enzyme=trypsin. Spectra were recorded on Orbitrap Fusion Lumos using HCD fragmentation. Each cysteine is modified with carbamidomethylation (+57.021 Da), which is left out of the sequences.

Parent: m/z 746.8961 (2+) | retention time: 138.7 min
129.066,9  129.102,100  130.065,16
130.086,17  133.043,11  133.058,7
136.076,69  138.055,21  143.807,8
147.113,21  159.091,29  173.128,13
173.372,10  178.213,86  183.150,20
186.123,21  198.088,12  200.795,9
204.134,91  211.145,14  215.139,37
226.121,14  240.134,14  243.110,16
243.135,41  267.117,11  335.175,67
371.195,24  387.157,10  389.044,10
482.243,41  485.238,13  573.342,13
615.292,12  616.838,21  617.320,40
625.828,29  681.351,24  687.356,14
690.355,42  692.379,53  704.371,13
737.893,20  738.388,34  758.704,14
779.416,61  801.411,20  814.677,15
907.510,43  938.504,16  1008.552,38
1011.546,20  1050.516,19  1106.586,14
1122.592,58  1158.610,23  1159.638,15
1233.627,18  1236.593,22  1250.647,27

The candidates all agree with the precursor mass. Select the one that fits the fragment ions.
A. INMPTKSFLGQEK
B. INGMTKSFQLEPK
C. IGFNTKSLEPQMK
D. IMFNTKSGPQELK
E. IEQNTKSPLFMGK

Option E: IEQNTKSPLFMGK.

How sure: very strong
Peaks accounted for: y1-H2O 129.102; y1-NH3 130.086; y1 147.113; int. PL-CO 183.150; y2-H2O 186.123; y2 204.134; int. PL 211.145; a2 215.139; int. QN 243.110; b2 243.135; y3 335.175; b3 371.195; y4 482.243; b4 485.238; y11-NH3^2 617.320; y11^2 625.828; y12-H2O^2 681.351; y12^2 690.355; y6 692.379; prec-H2O^2 737.893; prec-NH3^2 738.388; y7 779.416; b7 801.411; y8 907.510; y9 1008.552; b9 1011.546; y10 1122.592; b10 1158.610; y11-NH3 1233.627; y11 1250.647